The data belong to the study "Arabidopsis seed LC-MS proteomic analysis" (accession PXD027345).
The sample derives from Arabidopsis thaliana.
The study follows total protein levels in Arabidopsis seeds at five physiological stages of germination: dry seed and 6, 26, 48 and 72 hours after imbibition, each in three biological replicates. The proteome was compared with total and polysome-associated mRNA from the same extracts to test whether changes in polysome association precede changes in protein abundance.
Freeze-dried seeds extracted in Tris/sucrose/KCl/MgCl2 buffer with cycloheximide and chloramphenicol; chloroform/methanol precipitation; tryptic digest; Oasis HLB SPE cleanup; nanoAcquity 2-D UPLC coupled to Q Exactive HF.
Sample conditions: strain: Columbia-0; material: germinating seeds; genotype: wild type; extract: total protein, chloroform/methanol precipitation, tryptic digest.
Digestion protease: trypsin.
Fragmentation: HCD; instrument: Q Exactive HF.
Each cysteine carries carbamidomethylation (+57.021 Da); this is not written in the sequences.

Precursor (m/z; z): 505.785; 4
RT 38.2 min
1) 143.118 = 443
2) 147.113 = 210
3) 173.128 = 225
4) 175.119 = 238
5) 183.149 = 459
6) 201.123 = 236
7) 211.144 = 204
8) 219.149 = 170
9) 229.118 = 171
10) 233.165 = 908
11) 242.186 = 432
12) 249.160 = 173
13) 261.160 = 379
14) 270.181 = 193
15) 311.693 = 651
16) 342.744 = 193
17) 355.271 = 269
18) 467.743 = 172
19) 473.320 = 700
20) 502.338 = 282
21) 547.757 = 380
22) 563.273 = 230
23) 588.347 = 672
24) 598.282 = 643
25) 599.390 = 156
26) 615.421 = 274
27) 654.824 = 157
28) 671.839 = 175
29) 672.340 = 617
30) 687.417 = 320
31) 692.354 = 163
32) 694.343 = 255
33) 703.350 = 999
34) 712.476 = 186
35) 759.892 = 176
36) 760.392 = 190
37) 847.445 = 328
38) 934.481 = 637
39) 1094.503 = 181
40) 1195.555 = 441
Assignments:
- 147.113: y1
- 473.320: y4
- 588.347: y5
- 687.417: y6
- 847.445: y7
- 934.481: y8
- 467.743: y8(2+)
- 1094.503: y9
- 547.757: y9(2+)
- 1195.555: y10
- 598.282: y10(2+)
- 654.824: y11(2+)
- 703.350: y12(2+)
- 759.892: y13(2+)
- 261.160: b2
- 502.338: b4
- 615.421: b5
- 712.476: b6
- 694.343: y12-H2O(2+)
- 233.165: a2
- 183.149: int IP-CO
- 211.144: int IP
- 242.186: int LK
- 355.271: int LKI
- 760.392: y13(2+) M+1
Best candidate: LFLKIPITCSCVDGIRK
Chance of being right: 0.99
PTMs: only the fixed ones; Matched intensity: 71%; Cleavages seen: 12 of 16